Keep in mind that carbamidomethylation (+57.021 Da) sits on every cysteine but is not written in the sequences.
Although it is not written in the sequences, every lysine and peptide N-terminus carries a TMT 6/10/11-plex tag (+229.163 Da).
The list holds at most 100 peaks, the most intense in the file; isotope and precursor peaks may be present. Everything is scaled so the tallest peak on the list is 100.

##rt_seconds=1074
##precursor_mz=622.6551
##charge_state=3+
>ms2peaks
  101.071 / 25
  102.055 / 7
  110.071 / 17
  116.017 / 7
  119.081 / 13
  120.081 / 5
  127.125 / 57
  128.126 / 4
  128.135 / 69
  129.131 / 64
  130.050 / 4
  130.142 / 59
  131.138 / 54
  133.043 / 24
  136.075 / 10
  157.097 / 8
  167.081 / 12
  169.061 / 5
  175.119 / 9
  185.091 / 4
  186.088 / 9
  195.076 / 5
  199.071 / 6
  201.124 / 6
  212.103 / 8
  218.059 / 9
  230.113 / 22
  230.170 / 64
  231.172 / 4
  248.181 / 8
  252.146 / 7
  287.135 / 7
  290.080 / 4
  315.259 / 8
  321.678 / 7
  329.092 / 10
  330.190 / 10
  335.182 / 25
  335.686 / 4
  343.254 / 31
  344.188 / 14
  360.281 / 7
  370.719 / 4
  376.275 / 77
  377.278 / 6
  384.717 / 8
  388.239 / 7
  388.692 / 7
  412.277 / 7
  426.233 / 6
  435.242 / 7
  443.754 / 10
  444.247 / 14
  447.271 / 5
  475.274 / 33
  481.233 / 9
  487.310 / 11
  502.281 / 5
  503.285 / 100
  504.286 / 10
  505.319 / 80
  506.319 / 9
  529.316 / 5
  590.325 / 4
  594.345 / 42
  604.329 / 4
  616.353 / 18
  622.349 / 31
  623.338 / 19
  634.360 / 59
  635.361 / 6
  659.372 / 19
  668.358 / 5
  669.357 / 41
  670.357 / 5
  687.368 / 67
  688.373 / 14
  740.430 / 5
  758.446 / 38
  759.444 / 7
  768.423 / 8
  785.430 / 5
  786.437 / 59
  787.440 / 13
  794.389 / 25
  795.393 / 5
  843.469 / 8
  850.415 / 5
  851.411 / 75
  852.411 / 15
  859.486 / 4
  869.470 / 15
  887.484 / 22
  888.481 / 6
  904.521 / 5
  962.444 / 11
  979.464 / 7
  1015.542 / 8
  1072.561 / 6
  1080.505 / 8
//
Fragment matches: 101.071 (Imm-Q); 102.055 (Imm-E); 127.125 (tag reporter); 128.126 (tag reporter); 128.135 (tag reporter); 129.131 (tag reporter); 130.142 (tag reporter); 131.138 (tag reporter); 133.043 (Imm-C(cam)); 157.097 (int(PS-CO)); 167.081 (int(PS-H2O)); 185.091 (int(PS)); 186.088 (int(QG)); 201.124 (int(VT)); 212.103 (int(TQ-H2O)); 218.059 (int(GC)); 230.113 (int(TQ)); 230.170 (intact tag); 231.172 (intact tag M+1); 287.135 (int(TQG)); 290.080 (int(CE)); 315.259 (a1+); 343.254 (b1+); 376.275 (y1+); 377.278 (y1+ M+1); 388.692 (y4-H2O++); 481.233 (y6-H2O++); 487.310 (y2-H2O+); 503.285 (b2+); 504.286 (b2+ M+1); 505.319 (y2+); 506.319 (y2+ M+1); 616.353 (y3-H2O+); 634.360 (y3+); 635.361 (y3+ M+1); 659.372 (a4+); 669.357 (b4-H2O+); 670.357 (b4-H2O+ M+1); 687.368 (b4+); 688.373 (b4+ M+1); 758.446 (a5+); 759.444 (a5+ M+1); 768.423 (b5-H2O+); 786.437 (b5+); 787.440 (b5+ M+1); 794.389 (y4+); 795.393 (y4+ M+1); 851.411 (y5+); 852.411 (y5+ M+1); 859.486 (a6+); 869.470 (b6-H2O+); 887.484 (b6+); 888.481 (b6+ M+1); 962.444 (y6-NH3+); 979.464 (y6+); 1015.542 (b7+); 1072.561 (b8+)
Peptide: LCPSVTQGCEEK
Confidence: 99%
Modified residues: only the fixed ones | Formula: C72[13C]8H134N18[15N]2O26S2 | Precursor mass error: +0.3 ppm | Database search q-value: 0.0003 | From protein: tRNA-dihydrouridine(47) synthase [NAD(P)(+)] (DUS3L, A0A8V1A9N7) | Position in protein: 119-130 | Species: Gallus gallus

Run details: Species sampled: Gallus gallus. Conditions of this sample: strain: specific-pathogen-free chicken; material: bursa of Fabricius; fraction: 8. The proteins underwent trypsin digestion. Note that the data were acquired on Q Exactive Plus with HCD fragmentation.